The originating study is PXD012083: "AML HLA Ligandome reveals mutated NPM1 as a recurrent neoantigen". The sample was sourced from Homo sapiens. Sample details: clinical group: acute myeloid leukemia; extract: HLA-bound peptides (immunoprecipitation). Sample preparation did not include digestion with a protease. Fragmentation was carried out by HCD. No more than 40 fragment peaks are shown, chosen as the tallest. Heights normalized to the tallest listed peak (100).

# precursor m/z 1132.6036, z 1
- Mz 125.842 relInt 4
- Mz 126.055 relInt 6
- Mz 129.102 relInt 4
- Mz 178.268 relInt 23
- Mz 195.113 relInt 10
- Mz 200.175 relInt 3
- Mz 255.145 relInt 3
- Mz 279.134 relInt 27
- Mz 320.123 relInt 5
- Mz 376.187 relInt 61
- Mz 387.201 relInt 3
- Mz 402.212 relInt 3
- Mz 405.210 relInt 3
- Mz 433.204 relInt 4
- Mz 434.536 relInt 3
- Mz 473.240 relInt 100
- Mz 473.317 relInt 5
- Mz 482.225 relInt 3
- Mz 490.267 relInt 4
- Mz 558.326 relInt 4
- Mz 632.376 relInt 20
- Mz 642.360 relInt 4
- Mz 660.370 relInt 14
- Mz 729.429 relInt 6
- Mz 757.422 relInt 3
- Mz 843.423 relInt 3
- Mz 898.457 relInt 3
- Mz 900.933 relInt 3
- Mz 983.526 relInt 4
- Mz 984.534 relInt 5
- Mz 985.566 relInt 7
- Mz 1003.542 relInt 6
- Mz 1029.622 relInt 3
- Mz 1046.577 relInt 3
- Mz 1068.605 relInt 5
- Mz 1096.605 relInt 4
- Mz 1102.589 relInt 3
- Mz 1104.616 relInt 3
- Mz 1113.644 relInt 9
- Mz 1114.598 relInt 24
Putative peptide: KVFDGIPPPY
Match probability: 90%
Molecular formula: C56H81N11O14
Mass error: -0.1 ppm
Explained intensity: 69%
Measured neutral mass: 1131.596 Da
Ion assignments: 195.113 internal-PP; 200.175 a2+; 279.134 y2+; 320.123 internal-FDG; 376.187 y3+; 473.240 y4+; 490.267 b4+; 632.376 a6+; 642.360 b6-H2O+; 660.370 b6+; 729.429 a7+; 757.422 b7+; 1114.598 precursor-H2O+